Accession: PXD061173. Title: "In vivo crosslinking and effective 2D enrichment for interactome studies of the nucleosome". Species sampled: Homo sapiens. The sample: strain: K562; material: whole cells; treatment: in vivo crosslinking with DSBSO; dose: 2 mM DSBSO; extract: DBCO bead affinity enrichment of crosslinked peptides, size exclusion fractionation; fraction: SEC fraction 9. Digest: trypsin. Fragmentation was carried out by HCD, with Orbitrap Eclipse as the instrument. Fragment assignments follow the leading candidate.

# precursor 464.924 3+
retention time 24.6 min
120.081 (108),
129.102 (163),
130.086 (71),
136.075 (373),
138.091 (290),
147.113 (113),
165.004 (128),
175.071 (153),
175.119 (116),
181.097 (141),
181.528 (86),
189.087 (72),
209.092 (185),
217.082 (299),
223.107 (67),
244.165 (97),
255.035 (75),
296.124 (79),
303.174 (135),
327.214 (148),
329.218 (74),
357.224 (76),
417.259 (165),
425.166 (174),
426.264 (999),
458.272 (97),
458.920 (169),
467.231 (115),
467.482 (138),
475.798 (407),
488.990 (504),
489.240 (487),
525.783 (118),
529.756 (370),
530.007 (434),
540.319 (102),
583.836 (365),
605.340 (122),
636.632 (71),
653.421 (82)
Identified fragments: 426.264 (y7++) | 475.798 (y8++) | 583.836 (y10++) | 209.092 (b2-H2O+) | 425.166 (b4-H2O+) | 458.920 (precursor-H2O+++) | 417.259 (y7-H2O++) | 327.214 (y5++) | 175.119 (y1+) | 540.319 (y9++) | 653.421 (y5+) | 296.124 (b3-H2O+)
Sequence: EPSEVPTPKRPR, 0.99
Mods: none | Intensity explained: 38% | Cleavages seen: 6 of 11 | From protein: High mobility group protein HMG-I/HMG-Y (HMGA1, P17096) | Position in protein: 47-58 | Organism: Homo sapiens